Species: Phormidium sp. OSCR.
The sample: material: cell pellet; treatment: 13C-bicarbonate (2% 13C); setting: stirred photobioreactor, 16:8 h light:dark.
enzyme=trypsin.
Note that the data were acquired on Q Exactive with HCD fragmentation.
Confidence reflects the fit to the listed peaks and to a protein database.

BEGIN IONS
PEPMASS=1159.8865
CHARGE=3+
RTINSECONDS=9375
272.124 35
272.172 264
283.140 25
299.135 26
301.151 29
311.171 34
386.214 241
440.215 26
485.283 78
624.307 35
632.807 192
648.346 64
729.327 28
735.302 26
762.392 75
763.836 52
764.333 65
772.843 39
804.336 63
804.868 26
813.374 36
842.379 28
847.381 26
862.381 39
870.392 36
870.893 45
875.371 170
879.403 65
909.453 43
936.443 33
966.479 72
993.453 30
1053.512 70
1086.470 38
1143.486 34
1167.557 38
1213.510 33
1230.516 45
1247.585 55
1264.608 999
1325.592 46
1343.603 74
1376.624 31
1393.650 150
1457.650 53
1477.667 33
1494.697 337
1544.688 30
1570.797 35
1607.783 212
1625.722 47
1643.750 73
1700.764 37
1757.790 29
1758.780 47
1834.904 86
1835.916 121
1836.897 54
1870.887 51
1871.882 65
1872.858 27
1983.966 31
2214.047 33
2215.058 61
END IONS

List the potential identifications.
AAEYMTHAPNGSINSVGGIITEPNSGFNYVNPR (confidence 0.99)

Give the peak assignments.
272.124 b3+, 272.172 y2+, 283.140 APN internal, 299.135 PNS internal, 301.151 NSV internal, 311.171 VNP internal, 386.214 y3+, 485.283 y4+, 632.807 y11++, 648.346 y5+, 729.327 b14++, 762.392 y6+, 763.836 b15-H2O++, 764.333 b15-NH3++, 772.843 b15++, 804.336 b7+, 813.374 b16-H2O++, 842.379 b17-NH3++, 847.381 a8+, 870.392 b18-H2O++, 870.893 b18-NH3++, 875.371 b8+, 879.403 b18++, 909.453 y7+, 966.479 y8+, 1053.512 y9+, 1086.470 b10+, 1143.486 b11+, 1167.557 y10+, 1230.516 b12+, 1247.585 y11-NH3+, 1264.608 y11+, 1325.592 b13-H2O+, 1343.603 b13+, 1376.624 y12-NH3+, 1393.650 y12+, 1457.650 b14+, 1477.667 y13-NH3+, 1494.697 y13+, 1544.688 b15+, 1607.783 y14+, 1643.750 b16+, 1700.764 b17+, 1757.790 b18+, 1758.780 b18+ isotope, 1834.904 y17+, 1835.916 y17+ isotope, 1870.887 b19+, 1871.882 b19+ isotope, 1983.966 b20+, 2214.047 b22+, 2215.058 b22+ isotope

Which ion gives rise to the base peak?
The ion at m/z 1264.608 is y11+, corresponding to the last 11 residues (PNSGFNYVNPR), charge 1+.